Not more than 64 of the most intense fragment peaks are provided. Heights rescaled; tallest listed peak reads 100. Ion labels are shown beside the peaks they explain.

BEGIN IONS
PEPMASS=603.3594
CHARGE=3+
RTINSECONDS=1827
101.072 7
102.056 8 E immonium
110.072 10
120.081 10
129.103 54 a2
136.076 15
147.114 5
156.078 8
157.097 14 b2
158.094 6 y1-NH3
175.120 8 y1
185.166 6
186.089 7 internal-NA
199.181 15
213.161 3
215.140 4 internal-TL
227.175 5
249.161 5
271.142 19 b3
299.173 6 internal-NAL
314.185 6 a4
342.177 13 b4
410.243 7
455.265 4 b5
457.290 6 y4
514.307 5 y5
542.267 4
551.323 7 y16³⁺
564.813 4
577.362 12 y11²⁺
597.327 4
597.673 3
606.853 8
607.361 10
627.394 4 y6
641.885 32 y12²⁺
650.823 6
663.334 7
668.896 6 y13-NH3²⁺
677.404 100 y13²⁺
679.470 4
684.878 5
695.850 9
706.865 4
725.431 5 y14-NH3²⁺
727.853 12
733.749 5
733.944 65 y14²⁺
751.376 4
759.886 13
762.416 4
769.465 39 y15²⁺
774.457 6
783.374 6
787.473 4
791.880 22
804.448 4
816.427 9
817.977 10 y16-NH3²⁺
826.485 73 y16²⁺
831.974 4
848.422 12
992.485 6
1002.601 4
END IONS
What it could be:
  GVNALAEAVRVTLGPKGR 0.99
Modifications: none; Elemental formula: C78H138N26O23; Matched intensity: 65%; Backbone bonds with an ion: 10 of 17; Observed mass: 1807.056 Da

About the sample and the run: The sample comes from Desulfofundulus sp. TPOSR. Protein digestion was performed with trypsin. Measured on Orbitrap Exploris 480 (HCD).